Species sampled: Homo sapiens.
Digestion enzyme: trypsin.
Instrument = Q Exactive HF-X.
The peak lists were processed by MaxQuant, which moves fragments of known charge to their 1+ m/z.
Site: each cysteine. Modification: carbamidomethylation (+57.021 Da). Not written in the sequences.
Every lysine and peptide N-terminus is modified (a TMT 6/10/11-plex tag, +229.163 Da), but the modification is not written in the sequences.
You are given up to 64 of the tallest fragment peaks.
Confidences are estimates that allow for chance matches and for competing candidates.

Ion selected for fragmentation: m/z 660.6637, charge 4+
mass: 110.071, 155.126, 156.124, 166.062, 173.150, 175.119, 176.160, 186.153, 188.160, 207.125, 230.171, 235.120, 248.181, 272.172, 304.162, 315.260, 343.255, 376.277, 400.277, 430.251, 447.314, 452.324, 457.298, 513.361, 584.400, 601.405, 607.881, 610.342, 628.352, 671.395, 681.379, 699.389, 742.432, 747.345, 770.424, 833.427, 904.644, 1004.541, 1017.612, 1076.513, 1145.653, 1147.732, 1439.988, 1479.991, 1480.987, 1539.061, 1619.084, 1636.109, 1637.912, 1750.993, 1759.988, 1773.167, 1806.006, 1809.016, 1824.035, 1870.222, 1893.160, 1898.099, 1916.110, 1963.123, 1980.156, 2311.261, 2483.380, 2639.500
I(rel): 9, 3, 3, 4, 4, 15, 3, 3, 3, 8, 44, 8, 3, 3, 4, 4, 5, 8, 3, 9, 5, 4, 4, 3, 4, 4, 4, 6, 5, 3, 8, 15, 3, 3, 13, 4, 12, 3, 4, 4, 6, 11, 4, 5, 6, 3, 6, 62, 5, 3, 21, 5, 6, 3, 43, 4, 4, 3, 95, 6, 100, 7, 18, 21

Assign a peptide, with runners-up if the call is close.
AEPTAAPHPVLKQVIKPR (confidence 99%)

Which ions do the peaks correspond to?
- 175.119: y1
- 272.172: y2
- 1439.988: y8
- 1539.061: y9
- 1636.109: y10
- 1773.167: y11
- 1870.222: y12
- 430.251: b2
- 628.352: b4
- 699.389: b5
- 770.424: b6
- 1004.541: b8
- 1619.084: y10-17
- 610.342: b4-18
- 681.379: b5-18
- 671.395: a5
- 742.432: a6
- 110.071: H immonium
- 230.171: intact tag

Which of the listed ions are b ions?
b2, b4, b5, b6 and b8.

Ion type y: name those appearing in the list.
y1, y2, y8, y9, y10, y11 and y12.